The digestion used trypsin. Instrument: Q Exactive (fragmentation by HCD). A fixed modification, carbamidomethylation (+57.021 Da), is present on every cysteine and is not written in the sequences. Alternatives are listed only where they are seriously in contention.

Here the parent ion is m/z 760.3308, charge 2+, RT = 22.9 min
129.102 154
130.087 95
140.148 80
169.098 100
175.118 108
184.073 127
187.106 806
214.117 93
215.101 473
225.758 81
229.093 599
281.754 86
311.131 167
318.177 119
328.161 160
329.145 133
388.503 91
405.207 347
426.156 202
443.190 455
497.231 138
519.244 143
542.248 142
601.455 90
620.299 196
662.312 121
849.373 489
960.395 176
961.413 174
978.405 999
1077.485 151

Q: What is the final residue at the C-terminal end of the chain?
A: K (lysine).

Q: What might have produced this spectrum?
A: DVNNVENDTNSGNK
Assignment confidence: very strong, 99%
Competing matches: -

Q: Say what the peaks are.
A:
129.102,y1-H2O
130.087,y1-NH3
187.106,a2
214.117,int. VN
215.101,b2
229.093,int. NN
311.131,b3-H2O
318.177,y3
328.161,int. VNN
329.145,b3
405.207,y4
426.156,b4-NH3
443.190,b4
519.244,y5
542.248,b5
620.299,y6
849.373,y8
960.395,y9-H2O
978.405,y9
1077.485,y10

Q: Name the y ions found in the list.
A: y3, y4, y5, y6, y8, y9 and y10.

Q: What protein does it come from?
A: Diphthine--ammonia ligase (DPH6, Q12429), residues 159 to 172.

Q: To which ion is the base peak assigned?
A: The ion at m/z 978.405 is y9, corresponding to the last 9 residues (ENDTNSGNK), charge 1+.

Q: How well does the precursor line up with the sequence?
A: The calculated m/z is 760.3346, so the error is -5.0 ppm.